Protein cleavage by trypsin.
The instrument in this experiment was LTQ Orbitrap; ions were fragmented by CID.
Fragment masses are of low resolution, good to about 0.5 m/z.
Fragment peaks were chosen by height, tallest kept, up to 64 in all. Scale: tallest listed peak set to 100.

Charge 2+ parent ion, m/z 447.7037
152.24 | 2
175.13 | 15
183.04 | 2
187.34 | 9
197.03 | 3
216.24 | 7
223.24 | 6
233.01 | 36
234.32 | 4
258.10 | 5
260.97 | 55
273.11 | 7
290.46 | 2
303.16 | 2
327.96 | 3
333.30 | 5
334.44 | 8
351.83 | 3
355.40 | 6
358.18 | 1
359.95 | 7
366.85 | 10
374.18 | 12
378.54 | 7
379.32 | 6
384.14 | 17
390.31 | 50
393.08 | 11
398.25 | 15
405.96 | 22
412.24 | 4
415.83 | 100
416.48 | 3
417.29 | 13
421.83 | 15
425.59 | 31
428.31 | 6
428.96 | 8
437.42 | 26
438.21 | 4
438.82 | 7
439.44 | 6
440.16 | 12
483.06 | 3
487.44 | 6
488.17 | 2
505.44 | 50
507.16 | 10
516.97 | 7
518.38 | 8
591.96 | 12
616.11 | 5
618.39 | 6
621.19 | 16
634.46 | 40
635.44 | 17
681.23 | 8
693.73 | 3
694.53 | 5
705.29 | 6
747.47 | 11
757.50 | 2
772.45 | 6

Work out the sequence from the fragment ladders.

The precursor m/z of 447.7037 at charge 2+ translates to a neutral mass of 893.393 Da.

y ladder, read from the C-terminal end, beginning with water plus a proton (19.018):
y1 175.13: +156.11 = R
y2 303.16: +128.03 = K/Q
y4 505.44: +202.28 = possibly A + M, or C + V, or D + S, or T + T (order not shown)
y5 634.46: +129.02 = E
y6 747.47: +113.01 = L/I
From the final y ion to the full peptide (MH+): 146.93 = maybe F, or M(+15.99)

These steps get as far as [gap 146.93]LE[gap 202.28](K/Q)R, leaving the gaps open. L = Leu or Ile.

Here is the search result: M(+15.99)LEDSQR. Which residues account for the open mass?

M(+15.99) accounts for the 146.93 gap (calc. 147.035).
DS accounts for the 202.28 gap (calc. 202.059).
The whole peptide comes to 893.391 Da, against 893.393 measured.

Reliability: secure
Annotated peaks: y1 175.13 | y2 303.16 | y4 505.44 | y5 634.46 | y6 747.47 | b2 260.97 | a2 233.01 | y3 or b3 390.31 | y5 M+1 635.44